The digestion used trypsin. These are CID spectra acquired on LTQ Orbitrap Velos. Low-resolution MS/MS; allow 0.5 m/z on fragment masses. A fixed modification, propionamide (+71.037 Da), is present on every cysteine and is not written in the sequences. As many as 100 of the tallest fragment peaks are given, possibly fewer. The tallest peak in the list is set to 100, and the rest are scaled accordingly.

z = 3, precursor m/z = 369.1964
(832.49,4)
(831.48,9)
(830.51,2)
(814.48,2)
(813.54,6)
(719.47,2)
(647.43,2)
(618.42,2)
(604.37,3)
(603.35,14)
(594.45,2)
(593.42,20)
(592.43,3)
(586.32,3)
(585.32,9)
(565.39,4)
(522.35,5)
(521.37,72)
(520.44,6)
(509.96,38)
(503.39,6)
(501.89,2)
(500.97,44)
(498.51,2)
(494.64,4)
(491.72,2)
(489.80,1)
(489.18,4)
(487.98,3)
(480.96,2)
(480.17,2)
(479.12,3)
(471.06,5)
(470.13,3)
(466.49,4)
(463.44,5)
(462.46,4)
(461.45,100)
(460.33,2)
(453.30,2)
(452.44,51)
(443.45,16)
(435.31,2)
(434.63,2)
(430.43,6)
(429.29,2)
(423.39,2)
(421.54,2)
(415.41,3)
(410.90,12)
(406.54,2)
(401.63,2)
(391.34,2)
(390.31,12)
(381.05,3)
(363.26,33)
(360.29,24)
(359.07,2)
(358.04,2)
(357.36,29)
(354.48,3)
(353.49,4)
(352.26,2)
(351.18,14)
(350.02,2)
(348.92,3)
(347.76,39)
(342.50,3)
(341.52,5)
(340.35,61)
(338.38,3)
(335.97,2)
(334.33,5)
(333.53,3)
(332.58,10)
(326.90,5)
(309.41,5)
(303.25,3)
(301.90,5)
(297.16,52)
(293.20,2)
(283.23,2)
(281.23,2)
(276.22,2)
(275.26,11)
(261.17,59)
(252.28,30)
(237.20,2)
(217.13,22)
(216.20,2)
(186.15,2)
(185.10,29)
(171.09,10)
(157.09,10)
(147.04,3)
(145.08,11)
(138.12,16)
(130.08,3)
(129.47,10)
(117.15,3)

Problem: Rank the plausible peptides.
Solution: SPTTTDIDKK - near certain

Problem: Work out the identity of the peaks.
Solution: y2++ at 138.12, y1 at 147.04, a2 at 157.09, b2 at 185.10, y4++ at 252.28, y2 at 275.26, y9+++ at 340.35, y6++ at 360.29, precursor-H2O+++ at 363.26, y3 at 390.31, y3 13C at 391.34, y7++ at 410.90, y8++ at 461.45, y4 at 503.39, y9++ at 509.96, b6-H2O at 585.32, b6-H2O 13C at 586.32, b6 at 603.35, b6 13C at 604.37, y5 at 618.42, b8 at 831.48, b8 13C at 832.49

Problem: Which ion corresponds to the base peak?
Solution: The ion y8++ accounts for m/z 461.45: the last 8 residues (TTTDIDKK), charge 2+.

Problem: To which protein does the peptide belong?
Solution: inorganic diphosphatase (ppaC, Q18D73), residues 382 to 391.

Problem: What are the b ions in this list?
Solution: b2, b6 and b8.

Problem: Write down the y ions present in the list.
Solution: y1, y2, y3, y4, y5, y6, y7, y8 and y9.